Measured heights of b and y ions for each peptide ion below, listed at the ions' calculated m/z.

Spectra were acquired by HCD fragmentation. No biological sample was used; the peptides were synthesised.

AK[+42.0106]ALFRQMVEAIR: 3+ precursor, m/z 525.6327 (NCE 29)
175.119 2 y1
242.150 12 b2
313.187 4 b3
359.240 2 y3
429.253 2 b7(2+)
488.283 4 y4
501.779 3 y8(2+)
575.313 8 y9(2+)
587.351 3 y5
631.856 21 y10(2+)
667.374 100 y11(2+)
718.392 1 y6
752.427 6 y12(2+)
846.450 1 y7
857.499 1 b7

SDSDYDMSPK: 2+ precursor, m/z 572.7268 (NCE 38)
147.113 20 y1
203.066 74 b2
244.166 100 y2
290.098 6 b3
331.198 43 y3
405.125 4 b4
462.238 25 y4
568.189 2 b5
577.265 23 y5
740.328 31 y6
855.355 13 y7
942.387 23 y8
1057.414 2 y9

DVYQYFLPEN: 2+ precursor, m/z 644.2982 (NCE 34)
133.061 44 y1
215.103 12 b2
262.103 8 y2
359.156 100 y3
378.166 9 b3
472.240 16 y4
506.225 12 b4
669.288 13 b5
816.356 4 b6
929.440 3 b7

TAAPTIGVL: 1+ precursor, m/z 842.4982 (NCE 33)
132.102 2 y1
173.092 36 b2
231.170 11 y2
244.129 54 b3
288.192 10 y3
341.182 13 b4
401.276 21 y4
442.230 30 b5
502.324 3 y5
555.314 18 b6
599.376 100 y6
612.335 21 b7
670.413 16 y7
711.404 11 b8

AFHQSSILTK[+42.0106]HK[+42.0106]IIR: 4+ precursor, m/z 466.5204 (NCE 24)
175.119 3 y1
286.135 1 b5(2+)
288.203 2 y2
327.206 1 y7(3+)
329.651 2 b6(2+)
354.729 4 y5(2+)
356.172 1 b3
364.901 13 y8(3+)
386.193 1 b7(2+)
401.287 3 y3
402.596 3 y9(3+)
439.782 14 y6(2+)
484.230 4 b4
490.306 61 y7(2+)
546.848 100 y8(2+)
548.990 5 y13(3+)
571.262 3 b5
571.393 4 y4
598.012 8 y14(3+)
603.390 22 y9(2+)
646.906 3 y10(2+)
658.294 20 b6
708.452 12 y5
771.378 8 b7
878.557 2 y6

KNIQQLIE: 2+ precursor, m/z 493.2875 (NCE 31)
148.060 70 y1
242.648 12 b4(2+)
243.145 5 b2
261.145 34 y2
306.677 23 b5(2+)
356.229 13 b3
363.219 3 b6(2+)
484.288 34 b4
612.346 100 b5
725.430 95 b6
838.515 12 b7

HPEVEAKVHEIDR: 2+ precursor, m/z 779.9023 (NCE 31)
175.119 22 y1
235.119 43 b2
364.162 5 b3
403.230 6 y3
463.230 4 b4
532.273 4 y4
598.325 6 y10(2+)
662.846 10 y11(2+)
669.331 14 y5
711.373 100 y12(2+)
768.400 10 y6
791.405 3 b7
890.473 4 b8
896.495 6 y7
967.532 11 y8
1096.575 14 y9
1195.643 22 y10
1324.686 27 y11
1384.686 6 b12
1421.738 14 y12

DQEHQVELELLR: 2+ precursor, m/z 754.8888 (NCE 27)
175.119 45 y1
244.093 22 b2
288.203 14 y2
373.135 12 b3
401.287 19 y3
510.194 49 b4
530.330 17 y4
568.825 100 y9(2+)
633.346 29 y10(2+)
638.253 47 b5
643.414 19 y5
697.375 62 y11(2+)
772.456 65 y6
866.364 21 b7
871.525 83 y7
979.448 10 b8
999.583 61 y8
1108.491 13 b9
1136.642 24 y9
1221.575 11 b10
1265.685 8 y10

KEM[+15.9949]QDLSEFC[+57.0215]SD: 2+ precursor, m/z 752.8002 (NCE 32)
134.045 25 y1
221.077 100 y2
258.145 5 b2
381.107 79 y3
381.179 5 b6(2+)
405.180 8 b3
424.695 5 b7(2+)
489.216 3 b8(2+)
528.176 11 y4
533.239 9 b4
648.266 23 b5
761.350 37 b6
848.382 24 b7
977.424 74 b8
1124.493 29 b9
1284.524 4 b10